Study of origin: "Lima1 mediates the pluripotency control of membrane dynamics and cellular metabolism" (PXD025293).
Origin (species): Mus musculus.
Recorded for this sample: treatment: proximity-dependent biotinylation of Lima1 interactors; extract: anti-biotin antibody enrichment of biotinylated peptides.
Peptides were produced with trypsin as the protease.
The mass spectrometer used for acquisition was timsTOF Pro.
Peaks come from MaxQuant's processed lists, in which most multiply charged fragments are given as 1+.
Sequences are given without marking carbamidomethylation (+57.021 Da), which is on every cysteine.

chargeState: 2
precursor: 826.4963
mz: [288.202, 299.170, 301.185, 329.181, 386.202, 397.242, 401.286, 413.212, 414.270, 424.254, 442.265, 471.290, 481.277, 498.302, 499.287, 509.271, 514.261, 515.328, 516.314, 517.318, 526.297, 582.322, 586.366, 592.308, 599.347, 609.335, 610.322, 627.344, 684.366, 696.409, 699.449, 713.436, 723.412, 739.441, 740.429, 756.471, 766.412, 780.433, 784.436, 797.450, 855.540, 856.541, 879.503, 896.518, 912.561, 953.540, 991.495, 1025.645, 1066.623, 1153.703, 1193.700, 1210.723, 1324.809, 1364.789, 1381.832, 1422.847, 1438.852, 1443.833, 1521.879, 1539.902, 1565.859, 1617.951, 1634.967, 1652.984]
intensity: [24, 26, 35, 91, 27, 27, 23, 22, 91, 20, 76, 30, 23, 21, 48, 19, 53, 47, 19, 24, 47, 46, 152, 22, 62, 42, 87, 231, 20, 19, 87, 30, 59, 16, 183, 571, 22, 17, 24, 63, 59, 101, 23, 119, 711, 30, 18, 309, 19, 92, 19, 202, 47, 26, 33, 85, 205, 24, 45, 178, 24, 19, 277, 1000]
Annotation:
288.202,y2
401.286,y3
515.328,y4
586.366,y5
699.449,y6
756.471,y7
855.540,y8
912.561,y9
1025.645,y10
1153.703,y11
1210.723,y12
329.181,b4
442.265,b5
499.287,b6
627.344,b7
740.429,b8
797.450,b9
896.518,b10
953.540,b11
1066.623,b12
1364.789,b15
498.302,y4-NH3
739.441,y7-NH3
1193.700,y12-NH3
1521.879,y16-NH3
424.254,b5-H2O
481.277,b6-H2O
609.335,b7-H2O
610.322,b7-NH3
301.185,a4
414.270,a5
471.290,a6
599.347,a7
299.170,int(LGQ)
Possible sequences:
1. ITGGLGQLGVGLANLLR	99%
Formula: C73H130N22O21
Calculated monoisotopic mass: 1650.9781 Da
Error: -0.0 ppm
Share of listed intensity explained: 59%
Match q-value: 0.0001
Neutral mass: 1650.978 Da
Cleavage: one end was not made by the enzyme
Order taken from the database: I1-G4, L16-R17